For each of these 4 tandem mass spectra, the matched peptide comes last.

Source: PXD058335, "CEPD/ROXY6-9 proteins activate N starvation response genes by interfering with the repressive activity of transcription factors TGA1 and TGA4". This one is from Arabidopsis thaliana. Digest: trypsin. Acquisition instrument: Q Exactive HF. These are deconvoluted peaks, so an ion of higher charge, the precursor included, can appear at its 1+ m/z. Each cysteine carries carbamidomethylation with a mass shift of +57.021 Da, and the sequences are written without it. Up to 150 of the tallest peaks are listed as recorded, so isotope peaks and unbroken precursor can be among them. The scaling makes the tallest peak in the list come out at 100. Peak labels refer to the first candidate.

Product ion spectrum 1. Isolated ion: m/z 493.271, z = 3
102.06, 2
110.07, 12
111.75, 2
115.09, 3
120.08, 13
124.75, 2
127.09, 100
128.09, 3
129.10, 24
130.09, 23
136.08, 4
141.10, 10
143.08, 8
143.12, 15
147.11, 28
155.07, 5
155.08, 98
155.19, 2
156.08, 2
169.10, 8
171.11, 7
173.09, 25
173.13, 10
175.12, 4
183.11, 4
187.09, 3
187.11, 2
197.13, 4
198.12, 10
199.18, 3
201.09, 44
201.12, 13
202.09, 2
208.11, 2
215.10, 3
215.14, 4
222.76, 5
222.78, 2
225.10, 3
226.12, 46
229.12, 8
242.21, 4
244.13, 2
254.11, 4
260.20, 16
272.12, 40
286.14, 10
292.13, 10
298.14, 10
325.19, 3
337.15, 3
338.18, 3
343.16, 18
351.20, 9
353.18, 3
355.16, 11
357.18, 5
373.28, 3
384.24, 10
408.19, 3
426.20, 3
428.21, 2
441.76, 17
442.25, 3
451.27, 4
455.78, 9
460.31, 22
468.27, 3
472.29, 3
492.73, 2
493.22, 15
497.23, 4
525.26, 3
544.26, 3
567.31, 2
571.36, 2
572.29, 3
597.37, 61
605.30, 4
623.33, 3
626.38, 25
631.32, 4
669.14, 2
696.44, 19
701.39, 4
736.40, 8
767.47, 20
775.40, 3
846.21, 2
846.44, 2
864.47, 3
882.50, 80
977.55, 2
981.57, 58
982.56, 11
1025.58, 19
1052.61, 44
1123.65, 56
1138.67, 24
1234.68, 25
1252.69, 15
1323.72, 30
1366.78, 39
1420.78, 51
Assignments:
ion	m/z
y1 +K	147.11
y2 +L	260.20
y3 +I	373.28
y4 +S	460.31
y5 +H	597.37
y6 +V	696.44
y7 +A	767.47
y7^2+	384.24
y8 +D	882.50
y8^2+	441.76
y9 +V	981.57
y10 +A	1052.61
y11 +A	1123.65
y12 +E	1252.69
y13 +A	1323.72
y14 +P	1420.78
b2 +GP	155.08
b3 +A	226.12
b4 +E	355.16
b5 +A	426.20
b6 +A	497.23
y1-18	129.10
y1-17	130.09
y12-18	1234.68
b3-18	208.11
b4-18	337.15
b5-18	408.19
b12-18^2+	544.26
a2	127.09
a3	198.12
int. AA-28	115.09
int. PA-28	141.10
int. AA	143.08
int. AV-28	143.12
int. PA	169.10
int. AV	171.11
int. AE-28	173.09
int. SI-28	173.13
int. SI-18	183.11
int. VD-28	187.11
int. AE	201.09
int. SI	201.12
int. VD	215.10
int. HS	225.10
int. AEA-18	254.11
int. AEA	272.12
int. AVD	286.14
int. PAE	298.14
int. HSI	338.18
int. AEAA	343.16
int. AAVD	357.18
int. HSIL	451.27
imm. E	102.06
imm. H	110.07
a2 M+1	128.09
int. AE M+1	202.09
ID: GPAEAAVDAVHSILK (prob. 0.99)
Modified residues: none; Precursor neutral mass: 1476.791 Da; Order not shown by the fragments: none

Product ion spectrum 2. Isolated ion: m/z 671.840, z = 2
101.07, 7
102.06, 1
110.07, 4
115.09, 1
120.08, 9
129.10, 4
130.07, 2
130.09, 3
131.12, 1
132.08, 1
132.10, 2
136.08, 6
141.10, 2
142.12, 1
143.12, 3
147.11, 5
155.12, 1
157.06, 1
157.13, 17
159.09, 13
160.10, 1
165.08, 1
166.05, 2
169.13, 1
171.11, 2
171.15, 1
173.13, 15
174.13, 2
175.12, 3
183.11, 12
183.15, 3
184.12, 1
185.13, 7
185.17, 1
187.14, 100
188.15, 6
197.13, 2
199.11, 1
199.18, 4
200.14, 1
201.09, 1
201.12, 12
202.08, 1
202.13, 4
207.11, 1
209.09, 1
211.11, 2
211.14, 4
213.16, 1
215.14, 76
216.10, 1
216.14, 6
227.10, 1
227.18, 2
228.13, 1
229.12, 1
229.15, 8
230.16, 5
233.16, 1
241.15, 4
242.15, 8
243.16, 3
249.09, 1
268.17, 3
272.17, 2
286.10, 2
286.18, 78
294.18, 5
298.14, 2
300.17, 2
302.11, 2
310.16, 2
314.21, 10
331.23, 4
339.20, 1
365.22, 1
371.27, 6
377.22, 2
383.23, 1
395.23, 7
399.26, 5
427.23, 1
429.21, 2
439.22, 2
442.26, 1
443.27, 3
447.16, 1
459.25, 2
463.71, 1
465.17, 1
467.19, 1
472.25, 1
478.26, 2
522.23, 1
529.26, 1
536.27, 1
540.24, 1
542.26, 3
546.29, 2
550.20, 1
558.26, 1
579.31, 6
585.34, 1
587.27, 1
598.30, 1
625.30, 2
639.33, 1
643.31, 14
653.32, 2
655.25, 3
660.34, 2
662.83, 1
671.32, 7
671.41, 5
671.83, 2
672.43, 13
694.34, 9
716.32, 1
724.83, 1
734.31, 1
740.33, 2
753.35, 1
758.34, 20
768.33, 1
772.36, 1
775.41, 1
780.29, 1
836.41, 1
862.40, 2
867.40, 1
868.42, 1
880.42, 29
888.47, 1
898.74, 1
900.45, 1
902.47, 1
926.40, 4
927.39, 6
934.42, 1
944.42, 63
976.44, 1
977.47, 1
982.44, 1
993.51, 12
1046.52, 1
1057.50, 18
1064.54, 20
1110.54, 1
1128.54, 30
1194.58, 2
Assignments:
ion	m/z
y1 +K	147.11
y2 +F	294.18
y3 +T	395.23
y4 +M[+15.9949]	542.26
y5 +T	643.31
y6 +D	758.34
y7 +W	944.42
y8 +I	1057.50
y8^2+	529.26
y9 +A	1128.54
b2 +TL	215.14
b3 +A	286.18
b4 +I	399.26
b5 +W	585.34
y1-18	129.10
y1-17	130.09
y3-18	377.22
y4-64	478.26
y5-64	579.31
y5-18	625.30
y6-64	694.34
y6-18	740.33
y7-64	880.42
y7-18	926.40
y7-17	927.39
y7-18^2+	463.71
y8-64	993.51
y9-64	1064.54
y9-18	1110.54
b2-18	197.13
b3-18	268.17
a2	187.14
a4	371.27
precursor^2+	671.83
int. LA-28	157.13
int. LA	185.13
int. TM[+15.9949]	249.09
int. IW-28	272.17
int. IW	300.17
int. WD	302.11
int. DTM[+15.9949]T	465.17
int. WDTM[+15.9949]	550.20
imm. F	120.08
imm. W	159.09
imm. W M+1	160.10
a2 M+1	188.15
b2 M+1	216.14
ID: TLAIWDTM[+15.9949]TFK (prob. 0.99)
Modified residues: oxidation on M8; Precursor neutral mass: 1341.665 Da; Order not shown by the fragments: T1-L2

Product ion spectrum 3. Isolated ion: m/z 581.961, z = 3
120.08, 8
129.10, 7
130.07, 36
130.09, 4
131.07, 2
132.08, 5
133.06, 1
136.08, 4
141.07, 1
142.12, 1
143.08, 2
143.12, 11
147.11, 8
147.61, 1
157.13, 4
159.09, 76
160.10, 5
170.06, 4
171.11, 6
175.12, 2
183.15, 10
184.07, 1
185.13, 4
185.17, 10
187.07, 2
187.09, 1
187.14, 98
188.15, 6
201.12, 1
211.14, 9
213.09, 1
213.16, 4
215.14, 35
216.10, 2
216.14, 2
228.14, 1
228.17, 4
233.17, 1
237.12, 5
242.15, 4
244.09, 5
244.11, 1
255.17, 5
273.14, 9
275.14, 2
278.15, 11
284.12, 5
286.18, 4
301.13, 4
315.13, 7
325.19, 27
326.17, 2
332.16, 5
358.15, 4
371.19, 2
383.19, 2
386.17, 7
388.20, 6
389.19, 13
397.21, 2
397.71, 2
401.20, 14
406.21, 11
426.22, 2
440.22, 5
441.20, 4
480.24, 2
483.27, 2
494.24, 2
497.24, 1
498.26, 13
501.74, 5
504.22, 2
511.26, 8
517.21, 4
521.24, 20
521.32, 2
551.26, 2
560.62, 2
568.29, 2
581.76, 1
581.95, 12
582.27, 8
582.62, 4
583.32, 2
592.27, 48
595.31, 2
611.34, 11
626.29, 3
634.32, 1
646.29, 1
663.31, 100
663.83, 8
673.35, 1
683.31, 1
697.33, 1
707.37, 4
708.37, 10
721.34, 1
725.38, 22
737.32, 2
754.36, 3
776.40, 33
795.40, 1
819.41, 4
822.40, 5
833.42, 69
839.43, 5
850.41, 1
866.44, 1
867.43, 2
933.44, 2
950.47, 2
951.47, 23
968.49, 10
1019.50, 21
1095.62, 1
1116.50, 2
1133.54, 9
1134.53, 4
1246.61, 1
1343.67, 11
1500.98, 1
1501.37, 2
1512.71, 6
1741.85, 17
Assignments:
ion	m/z
y1 +K	147.11
y2 +M	278.15
y3 +Q	406.21
y4 +D	521.24
y5 +A	592.27
y6 +A	663.31
y6^2+	332.16
y7 +L	776.40
y8 +G	833.42
y9 +W	1019.50
y10 +N	1133.54
y12 +PL	1343.67
b2 +TL	215.14
b3 +A	286.18
b4 +D	401.20
b5 +P	498.26
b6 +L	611.34
b7 +N	725.38
b9 +WG	968.49
y1-18	129.10
y1-17	130.09
y3-18	388.20
y3-17	389.19
y4-17	504.22
y6-17	646.29
y9-17^2+	501.74
y12-17^2+	663.83
y13-17^2+	721.34
y14-17	1512.71
b4-18	383.19
b5-18	480.24
b7-18	707.37
b9-18	950.47
b9-17	951.47
a2	187.14
int. AA	143.08
int. GL-28	143.12
int. LA-28	157.13
int. GL	171.11
int. PL-28	183.15
int. LA	185.13
int. AD	187.07
int. PL	211.14
int. DP	213.09
int. DQ-28	216.10
int. LN	228.14
int. GLA	242.15
int. DQ	244.09
int. NW-28	273.14
int. ADP	284.12
int. NW	301.13
int. ADQ	315.13
int. PLN	325.19
int. DPL	326.17
int. NWG	358.15
int. LAAD	371.19
int. AADQ	386.17
int. LADP	397.21
int. DPLN	440.22
int. PLNWG	568.29
imm. W	159.09
imm. W M+1	160.10
a2 M+1	188.15
b2 M+1	216.14
ID: TLADPLNWGLAADQMK (prob. 0.99)
Modified residues: none; Precursor neutral mass: 1742.861 Da; Order not shown by the fragments: T1-L2

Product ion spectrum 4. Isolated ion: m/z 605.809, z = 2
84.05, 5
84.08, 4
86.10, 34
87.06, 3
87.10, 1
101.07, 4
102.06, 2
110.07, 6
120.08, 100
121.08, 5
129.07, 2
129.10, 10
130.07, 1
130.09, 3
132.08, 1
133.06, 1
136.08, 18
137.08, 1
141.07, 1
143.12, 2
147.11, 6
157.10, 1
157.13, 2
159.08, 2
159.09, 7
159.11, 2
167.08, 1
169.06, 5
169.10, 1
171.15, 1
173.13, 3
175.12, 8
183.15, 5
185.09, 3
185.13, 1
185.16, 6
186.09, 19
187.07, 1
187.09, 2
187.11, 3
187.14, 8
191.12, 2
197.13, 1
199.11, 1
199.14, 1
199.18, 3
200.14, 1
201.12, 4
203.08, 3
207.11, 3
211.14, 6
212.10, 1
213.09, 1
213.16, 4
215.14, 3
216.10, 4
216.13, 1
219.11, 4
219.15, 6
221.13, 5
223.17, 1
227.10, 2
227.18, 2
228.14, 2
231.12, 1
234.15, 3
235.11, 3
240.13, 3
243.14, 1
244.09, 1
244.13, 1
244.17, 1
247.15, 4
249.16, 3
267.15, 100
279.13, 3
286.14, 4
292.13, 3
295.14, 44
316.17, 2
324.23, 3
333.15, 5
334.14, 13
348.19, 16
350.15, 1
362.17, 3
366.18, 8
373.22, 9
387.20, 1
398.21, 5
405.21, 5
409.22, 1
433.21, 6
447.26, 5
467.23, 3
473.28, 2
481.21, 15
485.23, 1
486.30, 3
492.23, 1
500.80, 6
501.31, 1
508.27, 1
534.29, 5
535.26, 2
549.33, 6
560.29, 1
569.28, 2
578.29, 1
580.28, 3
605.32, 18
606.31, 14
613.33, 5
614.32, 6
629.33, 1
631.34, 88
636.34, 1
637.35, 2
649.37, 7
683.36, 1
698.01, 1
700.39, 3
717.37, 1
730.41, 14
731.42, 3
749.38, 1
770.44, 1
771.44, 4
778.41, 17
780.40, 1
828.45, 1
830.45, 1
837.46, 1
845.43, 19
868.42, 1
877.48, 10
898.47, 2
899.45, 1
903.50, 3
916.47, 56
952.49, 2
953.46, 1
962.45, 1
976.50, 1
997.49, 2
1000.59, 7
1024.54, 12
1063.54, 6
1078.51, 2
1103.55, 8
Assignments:
ion	m/z
y1 +K	147.11
y2 +S	234.15
y3 +N	348.19
y4 +V	447.26
y5 +S	534.29
y6 +P	631.34
y6^2+	316.17
y7 +V	730.41
y8 +D	845.43
y9 +A	916.47
y10 +F	1063.54
b2 +FF	295.14
b3 +A	366.18
b4 +D	481.21
b5 +V	580.28
y1-18	129.10
y1-17	130.09
y2-18	216.13
y6-18	613.33
y6-17	614.32
y9-18	898.47
y9-17	899.45
a2	267.15
int. PS-28	157.10
int. AD-28	159.08
int. SV-28	159.11
int. PS-18	167.08
int. SV-18	169.10
int. PS	185.09
int. AD	187.07
int. SV	187.11
int. FA-28	191.12
int. VP	197.13
int. FA	219.11
int. ADV	286.14
int. FAD	334.14
int. PSVN	398.21
int. FADV	433.21
int. PSVNS	485.23
imm. K-17	84.08
imm. N	87.06
imm. F	120.08
imm. F M+1	121.08
ID: FFADVPSVNSK (prob. 0.99)
Modified residues: none; Precursor neutral mass: 1209.603 Da; Order not shown by the fragments: none